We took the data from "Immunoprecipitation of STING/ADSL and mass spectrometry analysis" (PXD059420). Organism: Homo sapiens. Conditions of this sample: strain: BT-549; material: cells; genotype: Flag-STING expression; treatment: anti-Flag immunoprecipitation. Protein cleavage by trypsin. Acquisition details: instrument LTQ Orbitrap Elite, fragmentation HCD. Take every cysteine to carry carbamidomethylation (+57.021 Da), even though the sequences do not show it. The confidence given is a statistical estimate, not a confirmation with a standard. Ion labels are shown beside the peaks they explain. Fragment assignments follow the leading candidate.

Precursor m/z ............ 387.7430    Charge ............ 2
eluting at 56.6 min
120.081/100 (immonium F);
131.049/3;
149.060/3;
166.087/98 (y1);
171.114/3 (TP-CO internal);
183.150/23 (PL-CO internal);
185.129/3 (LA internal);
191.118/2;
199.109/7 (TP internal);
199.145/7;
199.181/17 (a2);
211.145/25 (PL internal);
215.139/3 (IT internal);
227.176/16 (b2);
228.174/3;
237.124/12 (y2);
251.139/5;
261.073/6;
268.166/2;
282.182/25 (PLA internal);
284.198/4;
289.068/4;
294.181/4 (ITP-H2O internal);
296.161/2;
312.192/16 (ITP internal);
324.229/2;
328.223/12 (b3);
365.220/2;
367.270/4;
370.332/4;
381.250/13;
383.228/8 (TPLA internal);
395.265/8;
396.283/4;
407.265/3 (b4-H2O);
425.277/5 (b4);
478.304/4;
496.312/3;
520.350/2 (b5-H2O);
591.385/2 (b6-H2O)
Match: LITPLAF
Confidence in the match: fairly confident
PTMs: none | Formula: C39H63N7O9 | Error: +3.5 ppm | Backbone bonds with an ion: 5 of 6 | Protein match: Protein CIP2A (CIP2A, Q8TCG1) | Organism: Homo sapiens | Measured neutral mass: 773.471 Da | Specificity: one end was not made by the enzyme | Order not shown by the fragments: none